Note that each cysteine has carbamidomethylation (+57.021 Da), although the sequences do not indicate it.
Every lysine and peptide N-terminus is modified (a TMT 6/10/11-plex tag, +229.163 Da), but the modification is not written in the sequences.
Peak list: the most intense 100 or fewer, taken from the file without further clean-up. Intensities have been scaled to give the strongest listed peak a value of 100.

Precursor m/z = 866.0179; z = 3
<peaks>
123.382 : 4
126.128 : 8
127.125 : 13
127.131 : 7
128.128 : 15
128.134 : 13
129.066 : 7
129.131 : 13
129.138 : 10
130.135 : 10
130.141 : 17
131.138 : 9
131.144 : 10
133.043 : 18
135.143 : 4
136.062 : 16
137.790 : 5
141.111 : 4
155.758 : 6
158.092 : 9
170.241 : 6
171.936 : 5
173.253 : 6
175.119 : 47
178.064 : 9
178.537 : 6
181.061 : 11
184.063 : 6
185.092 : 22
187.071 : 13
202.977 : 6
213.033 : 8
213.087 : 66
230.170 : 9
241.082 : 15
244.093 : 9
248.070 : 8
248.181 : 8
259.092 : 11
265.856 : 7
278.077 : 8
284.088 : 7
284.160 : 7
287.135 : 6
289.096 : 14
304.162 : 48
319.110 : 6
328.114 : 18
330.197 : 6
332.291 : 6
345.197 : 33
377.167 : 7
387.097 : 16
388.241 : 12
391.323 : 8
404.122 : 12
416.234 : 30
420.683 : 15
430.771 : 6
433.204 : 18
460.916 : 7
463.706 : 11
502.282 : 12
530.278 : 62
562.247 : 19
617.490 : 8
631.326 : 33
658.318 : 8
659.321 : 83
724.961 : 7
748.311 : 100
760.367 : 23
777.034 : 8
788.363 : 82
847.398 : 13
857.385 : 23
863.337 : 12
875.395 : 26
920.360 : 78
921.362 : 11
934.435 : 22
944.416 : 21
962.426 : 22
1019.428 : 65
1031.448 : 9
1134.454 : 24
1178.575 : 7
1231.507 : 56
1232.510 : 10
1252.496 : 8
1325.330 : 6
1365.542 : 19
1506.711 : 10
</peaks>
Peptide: DANEESSCQDPDVGDGEEEER, 99%
PTMs: only the fixed ones
Chemical formula: C97[13C]4H155N28[15N]O49S
Precursor error: -1.3 ppm
Backbone bonds with an ion: 17 of 20
Observed mass: 2595.032 Da
Peak assignments:
- 126.128: reporter ion
- 127.125: reporter ion
- 127.131: reporter ion
- 128.128: reporter ion
- 128.134: reporter ion
- 129.131: reporter ion
- 129.138: reporter ion
- 130.135: reporter ion
- 130.141: reporter ion
- 131.138: reporter ion
- 131.144: reporter ion
- 133.043: Imm-C(cam)
- 158.092: y1-NH3
- 175.119: y1
- 185.092: int. DP-CO
- 187.071: int. GE
- 213.087: int. DP
- 230.170: intact tag
- 241.082: int. EE-H2O
- 244.093: int. NE
- 248.070: int. SC
- 259.092: int. EE
- 287.135: y2-NH3
- 289.096: int. CQ
- 304.162: y2
- 328.114: int. DPD
- 345.197: b1
- 388.241: a2
- 404.122: int. CQD
- 416.234: b2
- 433.204: y3
- 502.282: a3
- 530.278: b3
- 562.247: y4
- 631.326: a4
- 659.321: b4
- 748.311: y6
- 760.367: a5
- 788.363: b5
- 847.398: a6
- 857.385: b6-H2O
- 863.337: y7
- 875.395: b6
- 920.360: y8
- 921.362: y8 isotope
- 934.435: a7
- 944.416: b7-H2O
- 962.426: b7
- 1019.428: y9
- 1134.454: y10
- 1231.507: y11
- 1232.510: y11 isotope
- 1365.542: b10

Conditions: Organism(s): Rattus norvegicus. Conditions of this sample: material: whole brain. The digest was prepared with trypsin. The mass spectrometer used was Orbitrap Fusion, with HCD as the fragmentation method.